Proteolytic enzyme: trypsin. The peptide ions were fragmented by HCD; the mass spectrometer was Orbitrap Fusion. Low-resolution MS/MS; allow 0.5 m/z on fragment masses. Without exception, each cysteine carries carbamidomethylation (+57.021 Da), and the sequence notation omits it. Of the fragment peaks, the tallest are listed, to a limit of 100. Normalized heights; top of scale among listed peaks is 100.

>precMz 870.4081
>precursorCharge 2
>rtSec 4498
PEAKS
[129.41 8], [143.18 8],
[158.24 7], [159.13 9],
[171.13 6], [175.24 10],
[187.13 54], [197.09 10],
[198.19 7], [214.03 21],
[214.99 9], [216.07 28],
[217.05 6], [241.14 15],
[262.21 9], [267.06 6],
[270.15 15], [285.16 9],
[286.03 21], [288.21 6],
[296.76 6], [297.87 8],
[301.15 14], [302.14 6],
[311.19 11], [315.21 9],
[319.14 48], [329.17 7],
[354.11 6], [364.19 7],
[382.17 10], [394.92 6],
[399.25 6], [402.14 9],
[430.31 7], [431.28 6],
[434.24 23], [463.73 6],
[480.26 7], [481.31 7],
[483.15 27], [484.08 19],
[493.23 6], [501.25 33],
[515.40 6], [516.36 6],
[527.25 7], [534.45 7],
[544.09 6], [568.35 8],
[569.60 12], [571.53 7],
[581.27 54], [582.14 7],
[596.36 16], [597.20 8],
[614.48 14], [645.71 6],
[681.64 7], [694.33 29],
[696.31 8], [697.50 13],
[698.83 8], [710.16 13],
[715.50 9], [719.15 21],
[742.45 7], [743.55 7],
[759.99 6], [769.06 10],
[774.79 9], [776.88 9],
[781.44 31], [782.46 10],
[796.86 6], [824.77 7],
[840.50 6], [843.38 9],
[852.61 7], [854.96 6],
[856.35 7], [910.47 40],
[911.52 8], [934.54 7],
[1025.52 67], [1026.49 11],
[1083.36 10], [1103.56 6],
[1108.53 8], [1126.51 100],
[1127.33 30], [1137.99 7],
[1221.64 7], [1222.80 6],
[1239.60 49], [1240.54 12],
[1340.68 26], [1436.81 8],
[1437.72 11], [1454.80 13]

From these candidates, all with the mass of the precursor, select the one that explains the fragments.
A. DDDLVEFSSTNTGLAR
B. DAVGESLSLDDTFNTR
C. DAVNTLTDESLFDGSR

C, sequence DAVNTLTDESLFDGSR. b and y ions with a match: 3 for A, 6 for B and 19 for C.

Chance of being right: 99%
Ion assignments:
1126.51 → y10
1025.52 → y9
581.27 → y5
187.13 → b2
1239.60 → y11
319.14 → y3
910.47 → y8
501.25 → b5
781.44 → y7
1127.33 → y10 13C
694.33 → y6
1340.68 → y12
434.24 → y4
286.03 → b3
596.36 → b6-H2O
301.15 → y3-H2O
614.48 → b6
697.50 → b7-H2O
1454.80 → y13
1240.54 → y11 13C
1437.72 → y13-NH3
1026.49 → y9 13C
175.24 → y1
782.46 → y7 13C
382.17 → b4-H2O
262.21 → y2
159.13 → a2
715.50 → b7
911.52 → y8 13C
1436.81 → y13-H2O
1108.53 → y10-H2O
582.14 → y5 13C
1221.64 → y11-H2O
1222.80 → y11-H2O 13C